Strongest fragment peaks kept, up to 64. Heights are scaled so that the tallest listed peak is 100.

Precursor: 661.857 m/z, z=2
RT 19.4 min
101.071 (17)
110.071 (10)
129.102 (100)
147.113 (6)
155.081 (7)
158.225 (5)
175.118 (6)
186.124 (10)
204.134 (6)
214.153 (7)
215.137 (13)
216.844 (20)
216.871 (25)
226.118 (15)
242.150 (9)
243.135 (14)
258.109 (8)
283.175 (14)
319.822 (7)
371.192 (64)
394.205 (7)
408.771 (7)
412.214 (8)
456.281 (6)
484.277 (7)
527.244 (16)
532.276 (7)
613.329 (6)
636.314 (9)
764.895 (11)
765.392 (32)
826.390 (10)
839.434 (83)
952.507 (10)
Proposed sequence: LEQIPEGSHKGK, probability 0.90
Chemical formula: C57H95N17O19 | Matched intensity: 59% | Bonds covered: 5 of 11 | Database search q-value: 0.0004 | Measured neutral mass: 1321.699 Da | Residues whose order the peaks leave open: L1-E2, P5-K10
Matched peaks: y1-H2O 129.102; y8 839.434; b3 371.192; imm. Q 101.071; b2 243.135; a2 215.137; y2-H2O 186.124; imm. H 110.071; y10-NH3 2+ 532.276; b4 484.277; y2 204.134; y1 147.113; a4 456.281

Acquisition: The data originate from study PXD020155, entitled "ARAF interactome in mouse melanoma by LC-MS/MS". The biological source of the sample is Mus musculus. Sample details: strain: NRAS-mutated mouse melanoma cells; material: cultured melanoma cells; medium: HAM F-12 with 10% fetal bovine serum; extract: anti-ARAF immunoprecipitation, on-bead tryptic digest. The proteins had been digested by trypsin. Fragmentation by HCD; spectra measured on Q Exactive HF-X.